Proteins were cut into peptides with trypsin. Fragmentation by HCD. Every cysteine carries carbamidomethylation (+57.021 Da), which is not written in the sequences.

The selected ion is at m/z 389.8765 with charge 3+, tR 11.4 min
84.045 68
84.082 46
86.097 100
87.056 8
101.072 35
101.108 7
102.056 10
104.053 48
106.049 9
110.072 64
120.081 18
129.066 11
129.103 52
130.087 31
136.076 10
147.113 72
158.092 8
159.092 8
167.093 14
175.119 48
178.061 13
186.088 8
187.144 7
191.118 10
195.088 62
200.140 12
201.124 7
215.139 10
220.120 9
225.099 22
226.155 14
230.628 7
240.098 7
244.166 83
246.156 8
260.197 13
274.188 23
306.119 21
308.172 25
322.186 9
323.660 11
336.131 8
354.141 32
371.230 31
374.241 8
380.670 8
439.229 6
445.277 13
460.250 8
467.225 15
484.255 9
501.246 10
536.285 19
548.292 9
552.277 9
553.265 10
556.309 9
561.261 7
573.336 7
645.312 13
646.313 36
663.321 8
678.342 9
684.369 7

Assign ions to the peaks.
imm(E-H2O) 84.045
imm(K-NH3) 84.082
imm(L/I) 86.097
imm(N) 87.056
imm(Q) 101.072
imm(K) 101.108
imm(E) 102.056
imm(H) 110.072
y1-H2O 129.103
y1-NH3 130.087
y1 147.113
b2 225.099
y2 260.197
b3-H2O 336.131
b3 354.141
y3 374.241
a4 439.229
y4 445.277
b4 467.225
y5-NH3 556.309
y5 573.336
y6-NH3 684.369

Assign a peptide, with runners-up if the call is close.
HSEIQQANLK (firm)

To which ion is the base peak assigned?
The ion observed at m/z 86.097 is imm(L/I). It represents the immonium ion of leucine or isoleucine.

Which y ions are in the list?
y1, y2, y3, y4 and y5.

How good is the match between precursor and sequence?
Against the calculated m/z of 389.8754, the error is +2.8 ppm.

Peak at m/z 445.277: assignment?
It is y4 at m/z 445.277: the last 4 residues (ANLK), charge 1+.